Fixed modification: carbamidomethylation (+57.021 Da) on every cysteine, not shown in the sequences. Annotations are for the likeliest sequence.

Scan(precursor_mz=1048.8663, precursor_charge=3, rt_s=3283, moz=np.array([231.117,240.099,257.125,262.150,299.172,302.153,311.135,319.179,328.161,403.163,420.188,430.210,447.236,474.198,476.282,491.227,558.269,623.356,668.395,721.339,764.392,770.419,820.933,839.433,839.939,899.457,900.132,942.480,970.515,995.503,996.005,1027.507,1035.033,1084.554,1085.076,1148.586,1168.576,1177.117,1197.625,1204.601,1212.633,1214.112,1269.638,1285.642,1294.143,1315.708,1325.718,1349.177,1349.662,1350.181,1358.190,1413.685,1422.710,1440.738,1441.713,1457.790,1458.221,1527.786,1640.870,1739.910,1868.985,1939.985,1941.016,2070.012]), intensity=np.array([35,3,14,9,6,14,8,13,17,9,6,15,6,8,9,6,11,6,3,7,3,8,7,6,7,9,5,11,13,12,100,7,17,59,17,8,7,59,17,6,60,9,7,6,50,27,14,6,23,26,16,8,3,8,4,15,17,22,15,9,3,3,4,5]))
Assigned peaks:
y2	262.150
y4	476.282
y5	623.356
y6	770.419
y7	899.457
y8	1027.507
y9	1084.554
y10	1197.625
y11	1325.718
y12	1440.738
y13	1527.786
y13^2	764.392
y14	1640.870
y14^2	820.933
y15	1739.910
y16	1868.985
y17	1939.985
y17^2	970.515
y18^2	1035.033
y20^2	1148.586
y21^2	1177.117
y22^2	1212.633
y23^2	1294.143
y24^2	1358.190
b2	231.117
b3	302.153
b4	430.210
b5	558.269
b6	721.339
y12-18	1422.710
y21-17^2	1168.576
y23-17^2	1285.642
y24-18^2	1349.177
y24-17^2	1349.662
y25-17^2	1413.685
internal QQ	257.125
internal VAQ	299.172
internal AQQ	328.161
internal QQY	420.188
internal AQQY	491.227
Ranking:
1. MVAQQYAGQVEAEVLSDKIGQEFFTISR 99%
Modified residues: none; Matched intensity: 65%; Bond coverage: 23 of 27; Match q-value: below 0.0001; Observed mass: 3143.577 Da

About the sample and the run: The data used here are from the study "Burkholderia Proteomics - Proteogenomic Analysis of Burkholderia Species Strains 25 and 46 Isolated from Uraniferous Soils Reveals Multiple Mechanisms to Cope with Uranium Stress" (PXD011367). Taxon: Burkholderia sp. H5.7(2011). Sample details: strain: SRS-46; genome: SAMN08567954; material: cells; treatment: untreated (no uranium); dose: 0 µM uranium; time: 1 day; medium: 4 M medium with 0.04% yeast extract. Cleavage enzyme: trypsin. Instrument for these spectra: Q Exactive.